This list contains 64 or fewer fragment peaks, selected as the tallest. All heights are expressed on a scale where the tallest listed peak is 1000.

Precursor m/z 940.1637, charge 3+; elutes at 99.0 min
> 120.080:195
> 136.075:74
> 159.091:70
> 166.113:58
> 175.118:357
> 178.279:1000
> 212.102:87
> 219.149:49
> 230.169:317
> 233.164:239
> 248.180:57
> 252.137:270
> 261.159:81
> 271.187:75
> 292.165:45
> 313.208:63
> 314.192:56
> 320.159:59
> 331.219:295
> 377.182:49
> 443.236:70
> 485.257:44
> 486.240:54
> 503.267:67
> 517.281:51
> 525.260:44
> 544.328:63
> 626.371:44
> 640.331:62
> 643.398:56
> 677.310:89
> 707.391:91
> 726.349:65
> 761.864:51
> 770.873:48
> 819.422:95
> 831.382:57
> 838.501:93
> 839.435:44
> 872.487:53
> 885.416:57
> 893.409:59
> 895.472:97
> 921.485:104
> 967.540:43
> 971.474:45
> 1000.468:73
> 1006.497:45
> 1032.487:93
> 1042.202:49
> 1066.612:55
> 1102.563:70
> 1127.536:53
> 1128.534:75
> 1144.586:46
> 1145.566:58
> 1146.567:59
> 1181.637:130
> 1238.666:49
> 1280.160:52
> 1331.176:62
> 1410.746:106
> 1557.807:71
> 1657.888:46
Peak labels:
- imm. F, 120.080
- imm. Y, 136.075
- y2(2+), 166.113
- y1, 175.118
- cleaved tag, 230.169
- a2, 233.164
- y4(2+), 252.137
- b2, 261.159
- y2-H2O, 313.208
- y2-NH3, 314.192
- TAF internal, 320.159
- y2, 331.219
- GTAF internal, 377.182
- y4-H2O, 485.257
- y4-NH3, 486.240
- y4, 503.267
- y9(2+), 525.260
- GK[+229.1629]E internal, 544.328
- GK[+229.1629]EV internal, 643.398
- YGK[+229.1629]E internal, 707.391
- y15(2+), 819.422
- b5, 838.501
- y8-NH3, 885.416
- b6, 967.540
- y9-NH3, 1032.487
- b7, 1066.612
- y10-H2O, 1144.586
- y10-NH3, 1145.566
- y10-NH3+i, 1146.567
- b8, 1181.637
- b9, 1238.666
- b11, 1410.746
- b12, 1557.807
Candidate: FLYGK[+229.1629]EVDGTAFVIFGVQDGDRR
Conf.: very high
PTMs: a TMT 6/10/11-plex tag on K5; Formula: C126[13C]4H197N32[15N]O37; Mass error: +1.4 ppm; Backbone bonds with an ion: 12 of 22; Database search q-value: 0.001; Protein: Complement C3 (C3, A0A8C0NYP3); Order not shown by the fragments: F1-L2, Y3-K5, T10-A11, V13-I14, F15-D19, G20-D21

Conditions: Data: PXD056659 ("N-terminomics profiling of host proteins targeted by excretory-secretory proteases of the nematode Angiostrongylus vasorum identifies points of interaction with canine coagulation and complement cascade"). Organisms in this study: Canis lupus familiaris and Angiostrongylus vasorum. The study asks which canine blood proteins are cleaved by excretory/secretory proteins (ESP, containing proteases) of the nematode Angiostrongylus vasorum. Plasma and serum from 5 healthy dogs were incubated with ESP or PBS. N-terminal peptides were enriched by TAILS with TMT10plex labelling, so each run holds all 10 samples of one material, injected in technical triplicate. Conditions of this sample: material: plasma (citrate); health: healthy; tmt channels: Angiostrongylus vasorum ESP-treated and PBS control, 5 dogs each; extract: post-polymer N-terminal peptides (TAILS). Proteolytic enzyme: trypsin. Precursors were fragmented using HCD; instrument: Orbitrap Fusion Lumos.